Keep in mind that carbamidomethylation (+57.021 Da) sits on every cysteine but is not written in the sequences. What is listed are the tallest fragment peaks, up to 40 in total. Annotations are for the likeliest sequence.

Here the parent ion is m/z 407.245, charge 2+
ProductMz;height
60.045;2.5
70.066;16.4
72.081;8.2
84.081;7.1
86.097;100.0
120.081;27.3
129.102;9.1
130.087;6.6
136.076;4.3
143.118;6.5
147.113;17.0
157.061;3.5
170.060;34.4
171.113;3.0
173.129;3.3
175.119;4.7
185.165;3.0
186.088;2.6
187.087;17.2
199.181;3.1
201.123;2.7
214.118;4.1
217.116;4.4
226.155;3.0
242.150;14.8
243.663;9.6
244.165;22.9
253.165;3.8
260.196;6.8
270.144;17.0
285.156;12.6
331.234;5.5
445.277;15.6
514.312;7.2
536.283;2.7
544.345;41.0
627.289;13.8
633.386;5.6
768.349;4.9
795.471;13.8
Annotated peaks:
| m/z | ion |
|---|---|
| 147.113 | y(1) +K |
| 260.196 | y(2) +L |
| 331.234 | y(3) +A |
| 445.277 | y(4) +N |
| 544.345 | y(5) +V |
| 157.061 | b(2) +(+27.99)-AG |
| 270.144 | b(3) +L |
| 129.102 | y(1)-H2O |
| 130.087 | y(1)-NH3 |
| 536.283 | b(6)-H2O |
| 242.150 | a(3) |
| 143.118 | GL-CO internal |
| 171.113 | GL internal |
| 186.088 | NA internal |
| 214.118 | VN internal |
| 285.156 | VNA internal |
| 72.081 | immonium V |
| 84.081 | immonium K-NH3 |
| 86.097 | immonium L/I |
Best match: (+27.99)-AGLVNALK (prob. 0.85)
Molecular formula: C36H64N10O11; Calculated monoisotopic mass: 812.4756 Da; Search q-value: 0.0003; Measured neutral mass: 812.475 Da

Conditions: Organism of origin: Arabidopsis thaliana. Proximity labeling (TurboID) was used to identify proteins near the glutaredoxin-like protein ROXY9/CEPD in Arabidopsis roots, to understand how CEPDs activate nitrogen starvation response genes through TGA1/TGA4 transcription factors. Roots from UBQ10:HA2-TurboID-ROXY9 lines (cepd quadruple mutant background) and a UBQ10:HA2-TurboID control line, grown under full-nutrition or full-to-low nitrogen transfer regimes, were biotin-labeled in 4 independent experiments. Recorded for this sample: strain: Col-0; material: root; treatment: biotin 150 µM, 1 h; extract: streptavidin pull-down of biotinylated proteins. Proteolytic enzyme: trypsin. Measurements were performed with Q Exactive HF as the instrument. Fragment peaks have been charge-reduced to 1+ wherever their charge could be determined.